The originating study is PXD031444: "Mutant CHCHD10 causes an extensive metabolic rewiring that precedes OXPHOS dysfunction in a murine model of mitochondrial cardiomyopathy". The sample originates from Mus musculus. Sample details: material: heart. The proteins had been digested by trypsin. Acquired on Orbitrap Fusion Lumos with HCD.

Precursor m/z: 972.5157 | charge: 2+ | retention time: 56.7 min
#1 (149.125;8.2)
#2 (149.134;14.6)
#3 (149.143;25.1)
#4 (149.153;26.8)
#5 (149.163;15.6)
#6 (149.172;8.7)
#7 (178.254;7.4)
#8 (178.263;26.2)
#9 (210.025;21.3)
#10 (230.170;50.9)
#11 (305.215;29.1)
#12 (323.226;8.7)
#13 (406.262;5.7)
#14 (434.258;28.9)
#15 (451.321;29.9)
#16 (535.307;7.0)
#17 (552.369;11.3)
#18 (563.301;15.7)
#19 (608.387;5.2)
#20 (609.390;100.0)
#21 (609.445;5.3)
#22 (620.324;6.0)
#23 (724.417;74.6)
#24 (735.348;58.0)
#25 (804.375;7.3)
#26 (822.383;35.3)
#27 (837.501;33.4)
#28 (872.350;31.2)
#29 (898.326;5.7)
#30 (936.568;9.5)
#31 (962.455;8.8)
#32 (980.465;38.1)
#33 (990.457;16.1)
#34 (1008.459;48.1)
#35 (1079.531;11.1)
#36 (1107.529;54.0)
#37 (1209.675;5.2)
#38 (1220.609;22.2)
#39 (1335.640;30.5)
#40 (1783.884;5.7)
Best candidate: [TMTpro]-EEGDSWVLN[Deamidated]GTK[TMTpro] (very strong)
PTMs: a TMTpro tag on the N-terminus, deamidation on N9 and a TMTpro tag on K12
Precursor error: +1.8 ppm
Cleavages seen: 11 of 11
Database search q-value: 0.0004
From protein: Short-chain specific acyl-CoA dehydrogenase, mitochondrial (Acads, Q07417)
Protein positions: 172-183
Taxon: Mus musculus
Residues the ladder does not order: none
Peak assignments: y3 (609.390), y4 (724.417), b4 (735.348), b7 (1107.529), b6 (1008.459), a6 (980.465), b5 (822.383), y5 (837.501), b9 (1335.640), y1 (451.321), whole tag (305.215), b1 (434.258), b8 (1220.609), b6-H2O (990.457), b2 (563.301), y2 (552.369), a7 (1079.531), y6 (936.568), b5-H2O (804.375), a2 (535.307), b3 (620.324), a1 (406.262), y8 (1209.675)